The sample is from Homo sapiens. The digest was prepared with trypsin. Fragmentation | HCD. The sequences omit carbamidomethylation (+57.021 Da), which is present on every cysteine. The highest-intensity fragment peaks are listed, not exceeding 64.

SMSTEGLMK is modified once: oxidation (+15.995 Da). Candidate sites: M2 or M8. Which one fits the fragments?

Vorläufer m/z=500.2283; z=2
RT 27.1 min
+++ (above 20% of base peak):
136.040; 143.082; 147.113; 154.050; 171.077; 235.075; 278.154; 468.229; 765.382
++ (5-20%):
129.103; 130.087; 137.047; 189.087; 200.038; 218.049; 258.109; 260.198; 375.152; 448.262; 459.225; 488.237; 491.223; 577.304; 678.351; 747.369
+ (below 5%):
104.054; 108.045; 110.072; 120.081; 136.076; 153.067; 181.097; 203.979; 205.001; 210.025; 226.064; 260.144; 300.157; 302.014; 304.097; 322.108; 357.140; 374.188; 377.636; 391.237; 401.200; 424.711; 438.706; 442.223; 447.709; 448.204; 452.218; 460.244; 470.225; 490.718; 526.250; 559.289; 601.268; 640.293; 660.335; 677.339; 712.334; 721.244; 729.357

Site: M2. Peptide: SM[+15.9949]STEGLMK. On the basis of b2 at 235.075, y2 at 278.154 and y7 at 765.382, the site that fits is M2, not M8.

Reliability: 99%
Matched peaks:
765.382	y7
147.113	y1
235.075	b2
468.229	parent-CH4SO++
171.077	b2-CH4SO
278.154	y2
448.262	y4
678.351	y6
129.103	y1-H2O
130.087	y1-NH3
747.369	y7-H2O
577.304	y5
189.087	ST internal
491.223	parent-H2O++
258.109	b3-CH4SO
375.152	STEG internal
104.054	immonium M
447.709	y8-H2O++
322.108	b3
260.144	y2-H2O
374.188	y7-H2O++
304.097	b3-H2O
300.157	EGL internal
448.204	y8-NH3++
391.237	y3
559.289	y5-H2O
660.335	y6-H2O